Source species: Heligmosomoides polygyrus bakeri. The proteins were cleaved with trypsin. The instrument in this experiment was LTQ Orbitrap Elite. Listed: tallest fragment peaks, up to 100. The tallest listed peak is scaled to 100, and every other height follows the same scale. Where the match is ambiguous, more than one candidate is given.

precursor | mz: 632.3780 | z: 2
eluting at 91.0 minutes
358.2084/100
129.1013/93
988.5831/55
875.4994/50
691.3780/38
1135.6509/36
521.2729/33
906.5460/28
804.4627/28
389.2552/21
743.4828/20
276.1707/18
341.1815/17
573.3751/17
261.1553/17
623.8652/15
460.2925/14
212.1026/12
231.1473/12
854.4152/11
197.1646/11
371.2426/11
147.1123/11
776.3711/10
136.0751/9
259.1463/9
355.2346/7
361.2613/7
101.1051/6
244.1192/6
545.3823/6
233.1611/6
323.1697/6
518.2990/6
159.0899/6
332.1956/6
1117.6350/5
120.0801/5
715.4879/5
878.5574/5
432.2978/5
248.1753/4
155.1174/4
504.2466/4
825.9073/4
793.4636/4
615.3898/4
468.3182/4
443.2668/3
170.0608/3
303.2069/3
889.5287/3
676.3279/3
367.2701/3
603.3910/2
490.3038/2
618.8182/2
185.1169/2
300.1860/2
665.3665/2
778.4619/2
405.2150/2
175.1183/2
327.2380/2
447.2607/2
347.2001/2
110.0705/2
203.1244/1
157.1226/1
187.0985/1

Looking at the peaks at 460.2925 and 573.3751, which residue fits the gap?
Taking the difference yields 113.0826, in agreement with leucine or isoleucine (L/I), residue mass 113.0841.

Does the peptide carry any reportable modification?
No, nothing to report.

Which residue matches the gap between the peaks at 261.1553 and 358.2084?
The gap comes to 97.0531. The residue that fits is proline (P), residue mass 97.0528.

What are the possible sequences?
KFIALGIYPNK, 99%

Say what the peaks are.
  147.11 y1
  261.16 y2
  358.21 y3
  521.27 y4
  691.38 y6
  804.46 y7
  875.50 y8
  988.58 y9
  1135.65 y10
  276.17 b2
  389.26 b3
  460.29 b4
  573.38 b5
  743.48 b7
  906.55 b8
  1117.64 b10
  129.10 y1-H2O
  341.18 y3-NH3
  504.25 y4-NH3
  259.15 b2-NH3
  371.24 b3-H2O
  443.27 b4-NH3
  248.18 a2
  361.26 a3
  432.30 a4
  545.38 a5
  715.49 a7
  623.87 prec-NH3++
  212.10 int(PN)
  332.20 int(FIA)
  355.23 int(IALG)
  447.26 int(LGIY)
  120.08 immonium F
  136.08 immonium Y

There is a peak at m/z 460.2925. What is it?
At m/z 460.2925 the ion is b4, which denotes the first 4 residues (KFIA), charge 1+.